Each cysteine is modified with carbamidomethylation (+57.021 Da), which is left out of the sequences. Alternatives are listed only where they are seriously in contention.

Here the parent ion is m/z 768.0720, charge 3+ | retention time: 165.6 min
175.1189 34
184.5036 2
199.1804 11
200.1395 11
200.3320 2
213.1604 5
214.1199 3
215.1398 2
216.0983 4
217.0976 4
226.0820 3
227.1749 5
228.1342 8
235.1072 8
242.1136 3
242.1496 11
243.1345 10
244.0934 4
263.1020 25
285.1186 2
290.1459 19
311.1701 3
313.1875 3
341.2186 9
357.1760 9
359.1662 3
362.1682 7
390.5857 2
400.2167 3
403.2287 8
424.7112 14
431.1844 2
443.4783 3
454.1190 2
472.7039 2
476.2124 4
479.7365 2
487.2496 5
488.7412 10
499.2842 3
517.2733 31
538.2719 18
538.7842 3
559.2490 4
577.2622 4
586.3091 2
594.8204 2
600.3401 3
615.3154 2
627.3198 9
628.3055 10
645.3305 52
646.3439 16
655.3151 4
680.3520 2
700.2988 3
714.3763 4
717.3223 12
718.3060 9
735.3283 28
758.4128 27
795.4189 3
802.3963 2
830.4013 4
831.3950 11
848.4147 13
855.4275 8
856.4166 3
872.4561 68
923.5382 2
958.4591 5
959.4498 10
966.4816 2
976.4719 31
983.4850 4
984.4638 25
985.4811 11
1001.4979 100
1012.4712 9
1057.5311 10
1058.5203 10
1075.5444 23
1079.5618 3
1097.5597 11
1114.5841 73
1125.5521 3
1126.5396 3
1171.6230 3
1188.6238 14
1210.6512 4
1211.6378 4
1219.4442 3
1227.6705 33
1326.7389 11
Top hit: FDVNTSAIQVLIENIQNLDR
Conf.: 99%
PTMs: none
Molecular formula: C100H164N28O34
Calculated monoisotopic mass: 2301.1965 Da
Mass error: -1.0 ppm
Backbone bonds with an ion: 17 of 19
From protein: Clathrin heavy chain (NEMVEDRAFT_v1g163153, A7RVC0)
Organism: Nematostella vectensis
Fragment annotation:
1001.4979  y_8
1114.5841  y_9
872.4561  y_7
645.3305  y_5
175.1189  y_1
1227.6705  y_10
976.4719  b_9
517.2733  y_4
735.3283  b_7
758.4128  y_6
984.4638  y_8-17
263.1020  b_2
1075.5444  b_10
290.1459  y_2
1188.6238  b_11
848.4147  b_8
717.3223  b_7-18
1326.7389  y_11
242.1496  IQ internal
1097.5597  y_9-17
200.1395  QV-28 internal
199.1804  LI-28 internal
831.3950  b_8-17
959.4498  b_9-17
628.3055  y_5-17
1058.5203  b_10-17
1057.5311  b_10-18
243.1345  IE internal
341.2186  IQV internal
718.3060  b_7-17
357.1760  IEN internal
627.3198  y_5-18
235.1072  a_2
855.4275  y_7-17
403.2287  y_3
228.1342  QV internal
362.1682  b_3
958.4591  b_9-18
227.1749  LI internal
213.1604  VL internal
830.4013  b_8-18
216.0983  NT internal
983.4850  y_8-18
244.0934  EN internal
1210.6512  y_10-17
559.2490  b_5-18
577.2622  b_5
476.2124  b_4
226.0820  EN-18 internal
400.2167  SAIQ internal
313.1875  AIQ internal
214.1199  VN internal
215.1398  IE-28 internal

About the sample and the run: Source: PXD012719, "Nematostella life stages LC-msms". Organism: Nematostella vectensis. Digestion enzyme: trypsin. Instrument used: Q Exactive. Fragmentation used: HCD.